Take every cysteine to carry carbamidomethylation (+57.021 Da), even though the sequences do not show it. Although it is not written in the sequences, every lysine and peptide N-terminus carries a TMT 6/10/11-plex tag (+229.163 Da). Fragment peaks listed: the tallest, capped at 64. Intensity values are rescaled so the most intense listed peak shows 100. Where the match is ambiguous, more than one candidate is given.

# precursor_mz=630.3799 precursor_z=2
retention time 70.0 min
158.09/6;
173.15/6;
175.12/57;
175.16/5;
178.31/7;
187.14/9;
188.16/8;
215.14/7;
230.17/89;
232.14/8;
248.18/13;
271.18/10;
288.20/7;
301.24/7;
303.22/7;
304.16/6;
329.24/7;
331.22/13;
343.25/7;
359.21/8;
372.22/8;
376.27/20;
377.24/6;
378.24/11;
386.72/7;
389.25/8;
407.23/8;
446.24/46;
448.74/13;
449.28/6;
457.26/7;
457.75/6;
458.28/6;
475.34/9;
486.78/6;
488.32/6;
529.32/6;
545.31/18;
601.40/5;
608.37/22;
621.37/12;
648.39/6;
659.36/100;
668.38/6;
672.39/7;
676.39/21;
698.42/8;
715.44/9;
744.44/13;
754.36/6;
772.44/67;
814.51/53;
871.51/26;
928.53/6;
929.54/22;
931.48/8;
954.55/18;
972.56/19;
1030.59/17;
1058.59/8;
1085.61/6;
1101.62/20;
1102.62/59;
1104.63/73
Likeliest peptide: TDVNIVTIR
Confidence in the match: 0.99
Runners-up: none
Mods: only the fixed ones
Elemental formula: C52[13C]4H99N14[15N]O17
Protein: Isocitrate dehydrogenase [NAD] subunit alpha, mitochondrial (Idh3a, Q9D6R2)
Position in protein: 138-146
Protein's organism: Mus musculus
Order not shown by the fragments: none
Peak labels:
158.09/6 (y1-NH3);
173.15/6 (n/a);
175.12/57 (y1);
175.16/5 (n/a);
178.31/7 (n/a);
187.14/9 (int TI-CO);
188.16/8 (n/a);
215.14/7 (int TI);
230.17/89 (cleaved tag);
232.14/8 (n/a);
248.18/13 (n/a);
271.18/10 (y2-NH3);
288.20/7 (y2);
301.24/7 (n/a);
303.22/7 (a1);
304.16/6 (n/a);
329.24/7 (n/a);
331.22/13 (b1);
343.25/7 (n/a);
359.21/8 (n/a);
372.22/8 (y3-NH3);
376.27/20 (n/a);
377.24/6 (n/a);
378.24/11 (n/a);
386.72/7 (n/a);
389.25/8 (y3);
407.23/8 (n/a);
446.24/46 (b2);
448.74/13 (n/a);
449.28/6 (n/a);
457.26/7 (n/a);
457.75/6 (n/a);
458.28/6 (n/a);
475.34/9 (n/a);
486.78/6 (n/a);
488.32/6 (y4);
529.32/6 (n/a);
545.31/18 (b3);
601.40/5 (y5);
608.37/22 (n/a);
621.37/12 (p-H2O^2);
648.39/6 (n/a);
659.36/100 (b4);
668.38/6 (n/a);
672.39/7 (n/a);
676.39/21 (n/a);
698.42/8 (y6-NH3);
715.44/9 (y6);
744.44/13 (a5);
754.36/6 (n/a);
772.44/67 (b5);
814.51/53 (y7);
871.51/26 (b6);
928.53/6 (n/a);
929.54/22 (y8);
931.48/8 (n/a);
954.55/18 (b7-H2O);
972.56/19 (b7);
1030.59/17 (n/a);
1058.59/8 (n/a);
1085.61/6 (n/a);
1101.62/20 (n/a);
1102.62/59 (n/a);
1104.63/73 (n/a)

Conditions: Sample source (organism): Mus musculus. The digesting enzyme was trypsin. Note that the data were acquired on Orbitrap Fusion Lumos with HCD fragmentation.